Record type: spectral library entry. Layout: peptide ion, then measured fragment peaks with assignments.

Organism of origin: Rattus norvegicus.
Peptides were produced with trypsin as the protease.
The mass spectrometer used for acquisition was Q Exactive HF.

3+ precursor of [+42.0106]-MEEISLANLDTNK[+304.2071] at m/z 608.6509
110.071 -- 138,
120.081 -- 885,
136.076 -- 174,
146.063 -- 507 (a1),
173.128 -- 269,
174.058 -- 607 (b1),
175.119 -- 196,
183.113 -- 109,
186.087 -- 207,
200.139 -- 157,
201.123 -- 326,
215.139 -- 93,
217.082 -- 88,
228.134 -- 123,
230.170 -- 128,
231.097 -- 132,
241.082 -- 270,
254.149 -- 110 (internal-SLA-H2O),
259.092 -- 713,
272.161 -- 89 (internal-SLA),
299.171 -- 122 (internal-LAN),
303.101 -- 498 (b2),
305.214 -- 362 (tag ion),
312.155 -- 124,
323.225 -- 110,
348.257 -- 177,
382.216 -- 91 (y4-H2O++),
386.203 -- 102 (internal-SLAN),
388.288 -- 340,
418.298 -- 162,
423.188 -- 122,
432.143 -- 365 (b3),
441.198 -- 125,
451.320 -- 999 (y1),
486.304 -- 218,
533.324 -- 176,
548.337 -- 116 (y2-NH3),
565.363 -- 605 (y2),
590.347 -- 524,
614.249 -- 144 (b5-H2O),
635.404 -- 115,
647.402 -- 111,
662.357 -- 143,
666.411 -- 620 (y3),
694.384 -- 112,
695.367 -- 89,
697.443 -- 231,
763.426 -- 283 (y4-H2O),
764.415 -- 116 (y4-NH3),
765.420 -- 187,
781.437 -- 756 (y4),
807.478 -- 100,
825.423 -- 198,
835.471 -- 241,
841.497 -- 212,
894.521 -- 176 (y5),
956.461 -- 145,
1008.563 -- 150 (y6),
1057.574 -- 187,
1069.546 -- 91,
1079.603 -- 89 (y7),
1254.628 -- 103,
1666.915 -- 148,
1823.021 -- 118
Assignment confidence: 0.99

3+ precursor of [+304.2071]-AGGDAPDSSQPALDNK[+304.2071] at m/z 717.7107
141.102 -- 97 (internal-AP-CO),
157.061 -- 15,
169.097 -- 158 (internal-AP),
185.092 -- 21 (internal-PD-CO),
213.087 -- 211 (internal-PD),
216.098 -- 21 (internal-SQ),
230.170 -- 27,
233.180 -- 17,
272.124 -- 34,
282.108 -- 74 (internal-PDS-H2O),
282.181 -- 37 (internal-PAL),
284.121 -- 23,
300.119 -- 85 (internal-PDS),
305.214 -- 52 (tag ion),
341.145 -- 15 (internal-GDAP),
351.130 -- 69,
369.140 -- 39,
376.251 -- 59 (b1),
386.167 -- 16,
388.288 -- 60,
397.208 -- 57 (internal-PALD),
404.177 -- 25,
433.273 -- 21 (b2),
451.320 -- 125 (y1),
490.294 -- 22 (b3),
497.199 -- 37,
515.209 -- 53 (internal-PDSSQ),
548.336 -- 20 (y2-NH3),
565.363 -- 242 (y2),
604.318 -- 24,
605.321 -- 456 (b4),
648.363 -- 57 (a5),
663.363 -- 33 (y3-NH3),
675.356 -- 49,
676.358 -- 999 (b5),
679.388 -- 17,
680.389 -- 347 (y3),
776.447 -- 16 (y4-NH3),
793.473 -- 229 (y4),
804.439 -- 21,
864.510 -- 103 (y5),
870.427 -- 18 (b7-H2O),
888.437 -- 200 (b7),
943.552 -- 20 (y6-H2O),
944.537 -- 51 (y6-NH3),
947.475 -- 22 (a8),
957.459 -- 42 (b8-H2O),
960.561 -- 19,
961.563 -- 615 (y6),
975.470 -- 94 (b8),
1026.482 -- 29,
1034.506 -- 27 (a9),
1044.491 -- 117 (b9-H2O),
1062.502 -- 69 (b9),
1071.611 -- 31 (y7-H2O),
1072.596 -- 19 (y7-NH3),
1079.528 -- 38,
1154.534 -- 17,
1162.565 -- 43 (a10),
1172.550 -- 56 (b10-H2O),
1190.560 -- 135 (b10),
1276.696 -- 57,
1287.612 -- 16 (b11),
1433.824 -- 102
Assignment confidence: 0.99

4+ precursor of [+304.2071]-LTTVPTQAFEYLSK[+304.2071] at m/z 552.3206
110.071 -- 135,
120.081 -- 839 (immonium F),
136.076 -- 610 (immonium Y),
159.092 -- 101,
171.113 -- 102 (internal-PT-CO),
175.119 -- 123,
181.097 -- 89 (internal-PT-H2O),
199.108 -- 78 (internal-PT),
230.113 -- 63 (internal-TQ),
230.170 -- 132,
232.177 -- 51,
233.180 -- 101,
277.118 -- 87 (internal-FE),
284.088 -- 79,
305.214 -- 300 (tag ion),
309.156 -- 182 (internal-PTQ-H2O),
311.135 -- 58,
327.166 -- 216 (internal-PTQ),
348.257 -- 54,
355.161 -- 51,
388.288 -- 59,
390.304 -- 94 (a1),
392.247 -- 80,
398.203 -- 186 (internal-PTQA),
406.262 -- 179,
418.298 -- 373 (b1),
420.242 -- 72,
451.320 -- 701 (y1),
452.283 -- 140,
501.336 -- 202 (b2-H2O),
505.331 -- 58,
519.346 -- 411 (b2),
538.352 -- 999 (y2),
548.300 -- 77,
549.302 -- 242,
564.404 -- 57,
567.310 -- 270,
576.368 -- 135,
584.373 -- 126,
592.399 -- 85 (a3),
602.383 -- 584 (b3-H2O),
620.394 -- 702 (b3),
633.389 -- 152,
647.404 -- 116,
651.436 -- 193 (y3),
655.410 -- 109,
662.387 -- 156,
663.389 -- 399,
674.315 -- 96 (internal-PTQAFE),
691.468 -- 138 (a4),
701.452 -- 225 (b4-H2O),
719.462 -- 706 (b4),
732.400 -- 58,
750.410 -- 76,
776.475 -- 65,
777.477 -- 122,
814.499 -- 115 (y4),
853.511 -- 59,
1026.621 -- 77,
1116.654 -- 51 (b8),
1220.706 -- 94,
1321.756 -- 171,
1468.825 -- 70,
1583.847 -- 104
Assignment confidence: 0.99